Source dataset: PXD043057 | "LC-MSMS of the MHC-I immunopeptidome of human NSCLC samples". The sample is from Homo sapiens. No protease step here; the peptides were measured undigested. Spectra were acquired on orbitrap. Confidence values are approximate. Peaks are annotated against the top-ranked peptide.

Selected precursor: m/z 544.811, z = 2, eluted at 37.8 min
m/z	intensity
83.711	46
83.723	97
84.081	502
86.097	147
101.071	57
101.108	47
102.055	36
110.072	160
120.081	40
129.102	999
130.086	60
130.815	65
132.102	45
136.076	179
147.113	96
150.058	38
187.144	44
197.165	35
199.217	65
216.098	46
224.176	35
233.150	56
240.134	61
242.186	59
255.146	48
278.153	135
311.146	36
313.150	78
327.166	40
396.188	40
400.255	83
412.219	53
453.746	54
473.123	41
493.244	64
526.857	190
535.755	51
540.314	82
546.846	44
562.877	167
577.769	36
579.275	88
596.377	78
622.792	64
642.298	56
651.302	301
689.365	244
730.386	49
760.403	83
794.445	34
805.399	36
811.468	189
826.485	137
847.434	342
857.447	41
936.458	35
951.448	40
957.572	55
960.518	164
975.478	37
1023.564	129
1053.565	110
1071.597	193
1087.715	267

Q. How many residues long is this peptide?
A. 10 residues in total.

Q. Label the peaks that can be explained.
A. {"84.081": "imm K-NH3", "86.097": "imm L/I", "101.071": "imm Q", "101.108": "a1", "150.058": "y1", "224.176": "b2-H2O", "242.186": "b2", "278.153": "y2", "400.255": "b4", "412.219": "int. PVSQ", "493.244": "y4", "540.314": "int. PVSQK", "596.377": "b6", "689.365": "y6", "760.403": "y7", "794.445": "b8-NH3", "811.468": "b8", "847.434": "y8", "960.518": "y9"}

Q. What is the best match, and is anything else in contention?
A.
1) KLSAPVSQKM (99%)

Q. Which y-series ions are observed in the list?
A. y1, y2, y4, y6, y7, y8 and y9.

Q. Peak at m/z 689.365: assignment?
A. The annotation at m/z 689.365 is y6, which stands for the last 6 residues (PVSQKM), charge 1+.

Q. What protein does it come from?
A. MyoD family inhibitor domain-containing protein (MDFIC, Q9P1T7), residues 122 to 131.

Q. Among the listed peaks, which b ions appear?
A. b2, b4, b6 and b8.